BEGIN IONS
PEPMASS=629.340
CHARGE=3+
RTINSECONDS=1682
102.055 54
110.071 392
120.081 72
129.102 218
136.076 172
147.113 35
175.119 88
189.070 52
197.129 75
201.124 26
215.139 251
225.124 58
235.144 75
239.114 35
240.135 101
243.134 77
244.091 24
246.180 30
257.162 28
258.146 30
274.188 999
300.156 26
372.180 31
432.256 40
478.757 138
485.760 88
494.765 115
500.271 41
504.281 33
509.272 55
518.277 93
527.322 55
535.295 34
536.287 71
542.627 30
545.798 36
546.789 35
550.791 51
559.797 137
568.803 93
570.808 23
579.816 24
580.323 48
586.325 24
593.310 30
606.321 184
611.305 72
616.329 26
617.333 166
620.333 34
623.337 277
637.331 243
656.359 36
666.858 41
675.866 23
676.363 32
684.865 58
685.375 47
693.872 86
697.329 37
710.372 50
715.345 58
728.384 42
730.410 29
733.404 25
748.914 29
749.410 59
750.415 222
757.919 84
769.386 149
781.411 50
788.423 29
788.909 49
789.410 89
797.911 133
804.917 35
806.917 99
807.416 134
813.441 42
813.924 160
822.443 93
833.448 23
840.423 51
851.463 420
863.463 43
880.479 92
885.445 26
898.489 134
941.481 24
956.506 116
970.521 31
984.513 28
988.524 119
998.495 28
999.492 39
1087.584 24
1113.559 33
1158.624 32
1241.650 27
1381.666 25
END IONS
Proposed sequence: ELEKEVAVHTLTFDVR
Conf.: almost certain
Calculated monoisotopic mass: 1884.9945 Da
Cleavages seen: 14 of 15
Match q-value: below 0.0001
Protein: Serine 3-dehydrogenase (Celly_1136, F0RFL6)
Protein positions: 47-62
Observed mass: 1884.998 Da
Stretches of unproven order: E5-V6
Annotation:
m/z 274.188: y2
m/z 851.463: y7
m/z 110.071: imm H
m/z 623.337: parent-H2O 3+
m/z 215.139: a2
m/z 637.331: y5
m/z 750.415: y6
m/z 813.924: y14-NH3 2+
m/z 559.797: b10-H2O 2+
m/z 898.489: b8
m/z 807.416: b14 2+ isotope
m/z 797.911: b14-H2O 2+
m/z 988.524: y8
m/z 494.765: y8 2+
m/z 240.135: int. EK-H2O
m/z 806.917: b14 2+
m/z 822.443: y14 2+
m/z 568.803: b10 2+
m/z 518.277: b9 2+
m/z 880.479: b8-H2O
m/z 175.119: y1
m/z 485.760: y8-H2O 2+
m/z 693.872: y12 2+
m/z 757.919: y13 2+
m/z 243.134: b2
m/z 120.081: imm F
m/z 611.305: b5-H2O
m/z 536.287: y4
m/z 749.410: b13 2+
m/z 684.865: y12-H2O 2+
m/z 225.124: b2-H2O
m/z 509.272: b9-H2O 2+
m/z 102.055: a1
m/z 781.411: b7-H2O
m/z 710.372: b6-H2O
m/z 728.384: b6
m/z 813.441: y14-H2O 2+
m/z 666.858: b12-H2O 2+
m/z 500.271: b4
m/z 239.114: int. HT
m/z 535.295: y9-H2O 2+
m/z 676.363: b12 2+ isotope
m/z 1158.624: y10
m/z 970.521: y8-H2O
m/z 372.180: b3
m/z 258.146: int. EK
m/z 748.914: y13-H2O 2+
m/z 257.162: y2-NH3
m/z 300.156: int. EVA
m/z 579.816: y10 2+
m/z 1087.584: y9
m/z 586.325: y15 3+
m/z 833.448: y7-H2O
m/z 570.808: y10-H2O 2+
m/z 675.866: b12 2+

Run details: Species in the dataset: Cellulophaga lytica and Pseudosulfitobacter pseudonitzschiae. Conditions of this sample: material: cells from agar colonies; medium: RMAR agar (1.2% agar). Digestion protease: trypsin. For these measurements the instrument was Orbitrap Exploris 480 and fragmentation was done by HCD.